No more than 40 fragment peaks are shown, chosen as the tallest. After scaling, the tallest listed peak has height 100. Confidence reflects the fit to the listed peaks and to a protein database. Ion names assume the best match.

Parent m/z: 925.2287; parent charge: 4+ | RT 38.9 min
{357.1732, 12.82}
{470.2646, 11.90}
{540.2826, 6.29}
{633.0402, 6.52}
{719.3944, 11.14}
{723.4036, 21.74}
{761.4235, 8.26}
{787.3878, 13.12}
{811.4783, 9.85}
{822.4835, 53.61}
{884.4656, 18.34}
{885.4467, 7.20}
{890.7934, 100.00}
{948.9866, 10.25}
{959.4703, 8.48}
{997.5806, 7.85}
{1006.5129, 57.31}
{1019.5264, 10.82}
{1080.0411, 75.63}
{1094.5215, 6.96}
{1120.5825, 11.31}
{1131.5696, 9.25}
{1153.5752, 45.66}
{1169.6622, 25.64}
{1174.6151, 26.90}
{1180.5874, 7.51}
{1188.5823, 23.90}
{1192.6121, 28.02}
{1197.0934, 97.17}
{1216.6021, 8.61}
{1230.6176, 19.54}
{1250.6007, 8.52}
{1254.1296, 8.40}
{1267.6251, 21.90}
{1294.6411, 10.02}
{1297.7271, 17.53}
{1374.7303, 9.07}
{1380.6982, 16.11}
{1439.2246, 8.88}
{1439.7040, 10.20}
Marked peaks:
y8: 811.4783
y10 +SV: 997.5806
y12 +TA: 1169.6622
y13 +Q: 1297.7271
y17++: 884.4656
y18++ +E: 948.9866
y19++ +D: 1006.5129
y20++ +F: 1080.0411
y21++ +F: 1153.5752
y22++ +S: 1197.0934
y27+++: 959.4703
b8: 723.4036
b9 +V: 822.4835
b13: 1192.6121
y15-NH3++: 761.4235
y22-NH3++: 1188.5823
b13-H2O: 1174.6151
b15-H2O: 1374.7303
Ranking:
#1 APIAVGDVVPDGTISFFDENDQLQTASVHSLAAGKK | 90%
Modifications: none | Chemical formula: C163H257N43O55 | Precursor mass error: +6.0 ppm | Share of listed intensity explained: 63% | Bond coverage: 13 of 35 | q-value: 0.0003 | Measured neutral mass: 3696.886 Da

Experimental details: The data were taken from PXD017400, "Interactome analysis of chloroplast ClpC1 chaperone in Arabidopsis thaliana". The sample is from Arabidopsis thaliana. Sample details: material: rosette leaf, StrepTactin affinity eluate. Digestion was done with trypsin. Spectrometer: Q Exactive.